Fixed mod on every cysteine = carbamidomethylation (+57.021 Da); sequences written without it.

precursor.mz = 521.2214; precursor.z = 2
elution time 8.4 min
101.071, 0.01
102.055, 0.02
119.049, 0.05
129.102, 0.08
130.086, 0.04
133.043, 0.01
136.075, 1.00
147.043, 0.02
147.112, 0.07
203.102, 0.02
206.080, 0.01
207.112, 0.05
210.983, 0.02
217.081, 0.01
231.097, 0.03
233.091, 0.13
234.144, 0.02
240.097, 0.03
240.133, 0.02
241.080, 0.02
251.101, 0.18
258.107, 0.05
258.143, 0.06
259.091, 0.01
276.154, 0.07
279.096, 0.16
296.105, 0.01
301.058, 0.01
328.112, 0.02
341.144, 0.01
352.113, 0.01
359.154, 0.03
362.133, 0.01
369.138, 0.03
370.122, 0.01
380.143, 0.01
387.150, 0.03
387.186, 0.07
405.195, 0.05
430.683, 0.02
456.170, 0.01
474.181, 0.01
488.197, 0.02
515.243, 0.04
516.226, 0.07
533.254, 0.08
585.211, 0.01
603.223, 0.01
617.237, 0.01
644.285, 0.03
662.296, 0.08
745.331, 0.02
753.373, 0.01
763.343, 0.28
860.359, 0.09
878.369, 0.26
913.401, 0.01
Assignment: YDTEQEEK
Estimated confidence: 0.99
Mods: none
Formula: C43H64N10O20
Intensity explained: 87%
Backbone bonds with an ion: 7 of 7
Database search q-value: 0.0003
Fragment assignments: [(147.112, "y1 +K"), (276.154, "y2 +E"), (405.195, "y3 +E"), (533.254, "y4 +Q"), (662.296, "y5 +E"), (763.343, "y6 +T"), (878.369, "y7 +D"), (279.096, "b2 +YD"), (380.143, "b3 +T"), (129.102, "y1-H2O"), (130.086, "y1-NH3"), (258.143, "y2-H2O"), (387.186, "y3-H2O"), (515.243, "y4-H2O"), (516.226, "y4-NH3"), (644.285, "y5-H2O"), (745.331, "y6-H2O"), (860.359, "y7-H2O"), (430.683, "y7-H2O^2"), (362.133, "b3-H2O"), (251.101, "a2"), (203.102, "TE-CO internal"), (217.081, "DT internal"), (231.097, "TE internal"), (240.097, "EQ-H2O internal"), (241.080, "EE-H2O internal"), (258.107, "EQ internal"), (259.091, "EE internal"), (341.144, "TEQ-H2O internal"), (359.154, "TEQ internal"), (369.138, "EQE-H2O internal"), (387.150, "EQE internal"), (474.181, "DTEQ internal"), (488.197, "TEQE internal"), (101.071, "Q immonium"), (102.055, "E immonium"), (136.075, "Y immonium")]

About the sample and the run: Organism(s): Actinia fragacea. Protein digestion was performed with trypsin. How were the spectra acquired? On Q Exactive HF, using HCD.